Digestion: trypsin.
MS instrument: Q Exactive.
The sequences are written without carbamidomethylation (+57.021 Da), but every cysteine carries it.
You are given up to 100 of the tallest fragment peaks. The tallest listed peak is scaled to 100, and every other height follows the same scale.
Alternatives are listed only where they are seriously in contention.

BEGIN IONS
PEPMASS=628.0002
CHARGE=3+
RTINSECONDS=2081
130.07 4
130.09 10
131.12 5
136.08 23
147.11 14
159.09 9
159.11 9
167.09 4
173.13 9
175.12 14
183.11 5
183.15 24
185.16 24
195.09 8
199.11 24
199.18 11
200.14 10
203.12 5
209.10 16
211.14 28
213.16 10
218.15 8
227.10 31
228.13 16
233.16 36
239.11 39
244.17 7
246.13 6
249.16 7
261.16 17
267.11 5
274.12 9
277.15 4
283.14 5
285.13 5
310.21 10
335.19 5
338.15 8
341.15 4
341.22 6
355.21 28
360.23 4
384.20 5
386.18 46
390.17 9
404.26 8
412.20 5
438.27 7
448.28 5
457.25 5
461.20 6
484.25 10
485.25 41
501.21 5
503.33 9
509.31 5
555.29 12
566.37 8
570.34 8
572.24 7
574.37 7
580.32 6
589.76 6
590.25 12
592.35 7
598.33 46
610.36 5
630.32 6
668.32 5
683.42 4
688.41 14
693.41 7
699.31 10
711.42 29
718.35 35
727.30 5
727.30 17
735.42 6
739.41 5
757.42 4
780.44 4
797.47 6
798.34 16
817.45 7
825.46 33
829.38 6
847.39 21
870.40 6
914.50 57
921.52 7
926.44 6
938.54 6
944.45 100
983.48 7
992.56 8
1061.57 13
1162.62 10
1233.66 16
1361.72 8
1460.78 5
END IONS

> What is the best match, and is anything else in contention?
#1 THFVLLNIPEYAEHAK (confidence 0.99)

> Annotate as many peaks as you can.
m/z 130.09: y1-NH3
m/z 136.08: imm. Y
m/z 147.11: y1
m/z 183.15: int(IP-CO)
m/z 185.16: int(VL-CO)
m/z 199.11: int(PE-CO)
m/z 200.14: y2-H2O
m/z 209.10: int(HA)
m/z 211.14: int(IP)
m/z 213.16: int(VL)
m/z 218.15: y2
m/z 227.10: int(PE)
m/z 228.13: int(LN)
m/z 239.11: b2
m/z 267.11: int(EH)
m/z 285.13: int(HF)
m/z 338.15: int(AEH)
m/z 341.22: int(LLN)
m/z 355.21: y3
m/z 360.23: int(FVL)
m/z 384.20: int(HFV)
m/z 386.18: b3
m/z 390.17: int(PEY)
m/z 438.27: int(LNIP)
m/z 457.25: a4
m/z 461.20: int(PEYA)
m/z 484.25: y4
m/z 485.25: b4
m/z 501.21: int(YAEH)
m/z 555.29: y5
m/z 570.34: a5
m/z 580.32: b5-H2O
m/z 590.25: int(PEYAE)
m/z 598.33: b5
m/z 683.42: a6
m/z 693.41: b6-H2O
m/z 711.42: b6
m/z 718.35: y6
m/z 727.30: int(PEYAEH)
m/z 797.47: a7
m/z 825.46: b7
m/z 829.38: y7-H2O
m/z 847.39: y7
m/z 921.52: b8-NH3
m/z 926.44: y8-H2O
m/z 938.54: b8
m/z 944.45: y8
Apparently also in the isolation window: FLASVSTVLTSK (2+, m/z 626.86): b2 261.16, y3 335.19, y4 448.28, y7 735.42, y10 992.56